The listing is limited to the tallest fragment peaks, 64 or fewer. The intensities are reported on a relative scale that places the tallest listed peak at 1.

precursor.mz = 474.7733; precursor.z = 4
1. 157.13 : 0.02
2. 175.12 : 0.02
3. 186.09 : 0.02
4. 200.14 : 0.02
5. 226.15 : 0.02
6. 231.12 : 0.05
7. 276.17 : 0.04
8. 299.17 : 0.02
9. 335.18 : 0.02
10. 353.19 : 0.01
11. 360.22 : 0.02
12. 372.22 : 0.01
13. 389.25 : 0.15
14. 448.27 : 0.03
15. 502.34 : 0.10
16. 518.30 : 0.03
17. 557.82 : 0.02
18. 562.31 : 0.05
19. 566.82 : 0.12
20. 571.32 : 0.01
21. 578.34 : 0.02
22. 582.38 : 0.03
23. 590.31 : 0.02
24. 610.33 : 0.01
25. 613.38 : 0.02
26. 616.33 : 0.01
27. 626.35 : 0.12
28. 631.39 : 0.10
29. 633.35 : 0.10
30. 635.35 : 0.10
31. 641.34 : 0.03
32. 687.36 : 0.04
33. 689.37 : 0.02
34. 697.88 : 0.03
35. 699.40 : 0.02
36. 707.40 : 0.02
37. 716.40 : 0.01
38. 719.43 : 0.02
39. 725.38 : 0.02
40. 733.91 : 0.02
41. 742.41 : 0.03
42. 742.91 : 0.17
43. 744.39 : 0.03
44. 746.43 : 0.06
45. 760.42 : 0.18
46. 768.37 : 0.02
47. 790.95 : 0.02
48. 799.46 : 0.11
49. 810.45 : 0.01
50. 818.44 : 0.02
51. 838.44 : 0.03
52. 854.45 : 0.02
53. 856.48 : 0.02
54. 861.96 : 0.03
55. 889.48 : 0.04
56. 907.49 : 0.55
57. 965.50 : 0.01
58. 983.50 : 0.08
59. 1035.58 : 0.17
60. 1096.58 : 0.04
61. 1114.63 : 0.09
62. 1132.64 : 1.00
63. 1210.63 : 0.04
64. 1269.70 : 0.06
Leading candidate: LANLSKHPKFEEILTR
Chance of being right: 99%
Mods: none
Molecular formula: C86H142N24O24
Monoisotopic mass: 1895.0629 Da
Cleavages seen: 14 of 15
Protein match: Creatine kinase M-type (Ckm, P07310)
Position in protein: 299-314
Organism: Mus musculus
Measured neutral mass: 1895.064 Da
Residues the ladder does not order: L1-A2
Assignments: 175.12 is y1, 276.17 is y2, 389.25 is y3, 502.34 is y4, 760.42 is y6, 907.49 is y7, 1035.58 is y8, 518.30 is y8^2, 1132.64 is y9, 566.82 is y9^2, 1269.70 is y10, 635.35 is y10^2, 699.40 is y11^2, 742.91 is y12^2, 799.46 is y13^2, 856.48 is y14^2, 571.32 is y14^3, 299.17 is b3, 633.35 is b11^2, 697.88 is b12^2, 372.22 is y3-17, 742.41 is y6-18, 889.48 is y7-18, 1114.63 is y9-18, 557.82 is y9-18^2, 626.35 is y10-18^2, 733.91 is y12-18^2, 746.43 is b7-18, 157.13 is a2, 186.09 is internal AN, 226.15 is internal PK, 335.18 is internal SKH-18, 353.19 is internal SKH

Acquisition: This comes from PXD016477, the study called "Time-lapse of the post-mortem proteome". Sample origin: Mus musculus. Experimental condition: strain: CBB6F1; material: mandible (dentary); genotype: wild type; treatment: post-mortem at 21 °C; time: 24 h post-mortem. Protein digestion was performed with trypsin. The instrument in this experiment was Q Exactive.